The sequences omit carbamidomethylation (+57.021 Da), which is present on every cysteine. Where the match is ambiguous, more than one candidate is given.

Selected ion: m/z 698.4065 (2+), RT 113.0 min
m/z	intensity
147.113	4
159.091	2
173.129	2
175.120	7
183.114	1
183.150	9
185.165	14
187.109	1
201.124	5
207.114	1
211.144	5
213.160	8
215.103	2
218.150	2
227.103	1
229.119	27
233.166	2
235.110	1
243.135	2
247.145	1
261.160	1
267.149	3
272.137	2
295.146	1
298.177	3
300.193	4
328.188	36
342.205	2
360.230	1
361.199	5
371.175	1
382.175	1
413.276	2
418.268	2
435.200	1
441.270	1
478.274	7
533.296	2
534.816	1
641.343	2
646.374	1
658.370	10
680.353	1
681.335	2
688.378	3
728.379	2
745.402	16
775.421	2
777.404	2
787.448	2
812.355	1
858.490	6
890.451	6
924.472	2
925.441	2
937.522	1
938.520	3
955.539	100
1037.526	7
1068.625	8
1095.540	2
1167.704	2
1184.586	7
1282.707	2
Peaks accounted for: 175.120 -> y1+; 658.370 -> y5+; 745.402 -> y6+; 858.490 -> y7+; 955.539 -> y8+; 478.274 -> y8++; 1068.625 -> y9+; 534.816 -> y9++; 229.119 -> b2+; 328.188 -> b3+; 441.270 -> b4+; 641.343 -> y5-NH3+; 728.379 -> y6-NH3+; 937.522 -> y8-H2O+; 938.520 -> y8-NH3+; 201.124 -> a2+; 300.193 -> a3+; 413.276 -> a4+; 183.150 -> int. LP-CO; 185.165 -> int. VL-CO; 187.109 -> int. DV-CO; 211.144 -> int. LP; 213.160 -> int. VL; 215.103 -> int. DV; 298.177 -> int. PIS; 371.175 -> int. SPW; 159.091 -> imm(W)
Best match: IDVLPISPWSLR
Probability correct: 0.99
Modified residues: none; Chemical formula: C66H106N16O17; Share of listed intensity explained: 77%; Cleavages seen: 7 of 11; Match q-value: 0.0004; Residues the ladder does not order: I1-D2, P8-L11

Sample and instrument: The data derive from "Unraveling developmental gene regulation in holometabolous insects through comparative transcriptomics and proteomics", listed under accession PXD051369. This one is from Bombyx mori. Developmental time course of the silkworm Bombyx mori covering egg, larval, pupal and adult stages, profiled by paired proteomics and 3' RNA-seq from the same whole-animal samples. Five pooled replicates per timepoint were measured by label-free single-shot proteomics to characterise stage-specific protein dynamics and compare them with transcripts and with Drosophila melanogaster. Conditions of this sample: material: whole animal; time: pupa, day 3 post-pupation; stage: pupa. Cleavage enzyme: trypsin. The instrument was Orbitrap Exploris 480, and the fragmentation method was HCD.